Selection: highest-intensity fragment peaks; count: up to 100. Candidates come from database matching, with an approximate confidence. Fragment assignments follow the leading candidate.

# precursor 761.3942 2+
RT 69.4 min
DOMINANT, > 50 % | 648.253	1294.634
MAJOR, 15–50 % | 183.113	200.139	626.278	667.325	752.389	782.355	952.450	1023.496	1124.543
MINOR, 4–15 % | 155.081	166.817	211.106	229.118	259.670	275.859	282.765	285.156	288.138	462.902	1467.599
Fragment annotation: {"a2": 200.139, "b2-NH3": 211.106, "int. ID": 229.118, "b3": 285.156, "y7": 667.325, "precursor-H2O(2+)": 752.389, "y8": 782.355, "y10": 952.450, "y11": 1023.496, "y12": 1124.543}
Interpretation: QVGLTAGIDSGSSTTK
Match confidence: 90%
Runners-up: n/a
Modified residues: none; Formula: C62H108N18O26; Monoisotopic mass: 1520.7682 Da; Bonds covered: 6 of 15; Observed mass: 1520.774 Da; Stretches of unproven order: Q1-G3, G7-I8, S10-K16

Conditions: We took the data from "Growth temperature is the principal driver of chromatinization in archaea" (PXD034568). Conditions of this sample: organism: Methanomassiliicoccus luminyensis; strain: DSM 25720; material: cells; extract: whole cell extract; time: 10 days growth. The digesting enzyme was trypsin. Fragment spectra were generated by HCD and measured on Q Exactive.